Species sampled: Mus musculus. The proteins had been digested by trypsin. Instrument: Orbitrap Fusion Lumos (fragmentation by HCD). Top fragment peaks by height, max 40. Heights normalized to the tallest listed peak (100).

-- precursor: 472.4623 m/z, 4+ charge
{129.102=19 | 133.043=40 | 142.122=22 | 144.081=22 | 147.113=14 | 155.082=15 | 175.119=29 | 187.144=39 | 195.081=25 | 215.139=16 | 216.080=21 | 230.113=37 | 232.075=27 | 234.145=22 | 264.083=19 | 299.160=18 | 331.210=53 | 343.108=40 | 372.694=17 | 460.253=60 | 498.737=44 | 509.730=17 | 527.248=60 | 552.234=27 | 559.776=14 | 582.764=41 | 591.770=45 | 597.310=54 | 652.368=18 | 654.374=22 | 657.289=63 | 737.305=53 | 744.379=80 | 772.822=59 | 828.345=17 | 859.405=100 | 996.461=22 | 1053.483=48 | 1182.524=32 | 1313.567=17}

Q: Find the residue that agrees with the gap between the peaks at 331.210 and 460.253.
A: The spacing of 129.043 matches glutamate (E), whose residue mass is 129.043.

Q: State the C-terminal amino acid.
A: Arginine, written R.

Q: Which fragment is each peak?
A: 859.405 -> y7; 744.379 -> y6; 657.289 -> y11 2+; 460.253 -> y4; 527.248 -> y9 2+; 772.822 -> y13 2+; 597.310 -> y5; 331.210 -> y3; 737.305 -> y12 2+; 1053.483 -> y9; 591.770 -> y10 2+; 498.737 -> y8 2+; 582.764 -> y10-H2O 2+; 133.043 -> imm. C(cam); 187.144 -> a2; 230.113 -> int(TQ); 1182.524 -> y10; 175.119 -> y1; 232.075 -> int(AC[+57.0215]); 996.461 -> y8; 299.160 -> y5 2+; 372.694 -> y6 2+; 828.345 -> y14-NH3 2+; 1313.567 -> y11; 215.139 -> b2

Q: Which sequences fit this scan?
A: ITQAC[+57.0215]MEGHDFHEGVR
How sure: 0.99

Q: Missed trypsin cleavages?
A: The peptide contains none.

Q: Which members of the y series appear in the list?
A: y1, y3, y4, y5, y6, y7, y8, y9, y10, y11, y12 and y13.

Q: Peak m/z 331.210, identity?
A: m/z 331.210 = y3; the last 3 residues (GVR), charge 1+.